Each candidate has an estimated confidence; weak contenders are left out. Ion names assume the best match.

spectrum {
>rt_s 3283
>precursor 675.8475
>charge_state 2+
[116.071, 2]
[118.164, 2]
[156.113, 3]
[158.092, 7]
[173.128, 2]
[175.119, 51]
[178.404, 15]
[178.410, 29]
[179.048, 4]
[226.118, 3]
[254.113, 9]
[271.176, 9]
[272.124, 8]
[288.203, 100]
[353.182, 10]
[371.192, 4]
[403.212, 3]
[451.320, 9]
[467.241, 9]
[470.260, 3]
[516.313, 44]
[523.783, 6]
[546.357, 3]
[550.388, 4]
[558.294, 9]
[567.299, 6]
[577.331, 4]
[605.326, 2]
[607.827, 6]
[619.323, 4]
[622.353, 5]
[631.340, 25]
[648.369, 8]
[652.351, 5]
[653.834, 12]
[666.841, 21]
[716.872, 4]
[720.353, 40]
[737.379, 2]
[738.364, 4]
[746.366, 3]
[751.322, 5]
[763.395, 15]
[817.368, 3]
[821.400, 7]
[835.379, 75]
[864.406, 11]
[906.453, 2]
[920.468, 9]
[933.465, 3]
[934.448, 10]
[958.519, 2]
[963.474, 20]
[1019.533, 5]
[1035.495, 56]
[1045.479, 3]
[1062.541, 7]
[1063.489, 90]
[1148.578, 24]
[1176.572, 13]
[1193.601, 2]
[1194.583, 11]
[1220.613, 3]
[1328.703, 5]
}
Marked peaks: y1-NH3 158.092, y1 175.119, y2-NH3 271.176, y2 288.203, b2 516.313, b3 631.340, parent-H2O++ 666.841, y6 720.353, y7-H2O 817.368, y7 835.379, a6 906.453, b6 934.448, a7 1035.495, b7-H2O 1045.479, b7 1063.489, a8 1148.578, b8 1176.572
Proposed sequence: (+304.21)-PNDSSEELR
Est. probability: 0.90
Other possibilities: none found
Modifications: a TMTpro tag on the N-terminus
Formula: C49[13C]7H92N14[15N]2O22
Precursor mass error: +4.2 ppm
Intensity explained: 65%
Backbone bonds with an ion: 5 of 8
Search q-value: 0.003
Source protein: DNA annealing helicase and endonuclease ZRANB3 (ZRANB3, Q5FWF4)
Position in protein: 498-506
Species: Homo sapiens
Peptide ends: one end was not made by the enzyme
Residues whose order the peaks leave open: P1-N2, S4-E6

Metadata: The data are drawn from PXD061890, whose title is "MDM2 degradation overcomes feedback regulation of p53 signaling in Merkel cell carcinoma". Material from Homo sapiens was analysed. For digestion, trypsin was used. Spectra were recorded on Orbitrap Fusion Lumos using HCD fragmentation.